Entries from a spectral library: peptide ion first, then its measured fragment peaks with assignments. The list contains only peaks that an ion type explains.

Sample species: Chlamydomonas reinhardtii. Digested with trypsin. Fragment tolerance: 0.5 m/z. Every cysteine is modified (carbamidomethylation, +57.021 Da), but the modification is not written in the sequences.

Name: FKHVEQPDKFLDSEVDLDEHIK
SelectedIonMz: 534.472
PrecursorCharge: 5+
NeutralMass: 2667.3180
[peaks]
• 377.87;90 [y6++]
• 413.43;19 [b3]
• 634.21;100 [y16+++]
• 641.45;74 [y5 or b5]
• 754.44;16 [y6]
• 851.07;68 [b14++]
• 869.54;19 [y7]
//
ID confidence: 0.99

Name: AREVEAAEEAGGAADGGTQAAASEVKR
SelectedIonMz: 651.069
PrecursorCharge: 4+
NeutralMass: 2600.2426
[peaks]
• 493.44;21 [b9++]
• 528.76;24 [b10++]
• 557.44;22 [b11++]
• 588.01;21 [y12++]
• 618.22;5 [y5]
• 621.48;26 [b13++]
• 681.06;39 [y14++]
• 714.48;13 [b15++]
• 716.45;16 [y15++]
• 727.39;8 [b7]
• 728.35;4 [b7 13C]
• 745.13;49 [y16++]
• 773.61;100 [y17++]
• 856.45;4 [b8]
• 985.51;4 [b9]
//
ID confidence: 0.99

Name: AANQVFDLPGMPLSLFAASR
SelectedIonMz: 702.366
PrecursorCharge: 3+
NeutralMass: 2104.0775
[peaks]
• 262.15;6 [y2]
• 333.14;8 [y3]
• 404.22;16 [y4]
• 467.22;4 [b5-NH3]
• 481.44;79 [y9++]
• 484.35;11 [b5]
• 507.28;7 [b10++]
• 551.36;39 [y5]
• 552.33;10 [y5 13C]
• 572.89;11 [b11++]
• 621.43;4 [b12++]
• 624.08;100 [y12++]
• 631.35;7 [b6]
• 664.41;14 [y6]
• 678.15;14 [b13++]
• 680.57;15 [y13++]
• 712.37;3 [b14-H2O++]
• 721.60;3 [b14++]
• 738.07;7 [y14++]
• 746.41;9 [b7]
• 751.46;21 [y7]
• 752.50;8 [y7 13C]
• 769.00;20 [b15-H2O++]
• 778.14;5 [b15++]
• 811.79;31 [y15++]
• 841.54;5 [b8-H2O]
• 842.51;17 [b16-H2O++ or b8-NH3]
• 851.65;17 [b16++]
• 859.49;40 [b8]
• 860.59;17 [b8 13C]
• 864.55;6 [y8]
• 887.17;17 [b17++]
• 922.73;17 [b18++]
• 961.61;65 [y9]
• 962.65;25 [y9 13C]
• 1013.55;22 [b10]
• 1014.52;9 [b10 13C]
• 1144.64;34 [b11]
• 1145.62;20 [b11 13C]
//
ID confidence: 0.99

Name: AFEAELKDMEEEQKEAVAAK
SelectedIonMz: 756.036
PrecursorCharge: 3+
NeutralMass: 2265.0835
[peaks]
• 348.17;10 [b3]
• 551.95;20 [y10++]
• 588.30;17 [y6]
• 640.56;48 [y17+++]
• 661.33;15 [b6]
• 682.01;34 [y12++]
• 683.42;58 [y18+++]
• 716.53;18 [y7]
• 732.58;50 [y19+++]
• 739.55;33 [y13++]
• 803.59;43 [y14++]
• 844.53;12 [y8]
• 860.17;50 [y15++]
• 904.60;21 [b15++ or b8]
• 924.71;50 [y16++]
• 940.10;11 [b16++]
• 960.21;90 [y17++]
• 980.61;19 [b17-H2O++]
• 1024.75;100 [y18++]
• 1060.62;15 [b19++]
• 1164.63;12 [b10]
//
ID confidence: 0.99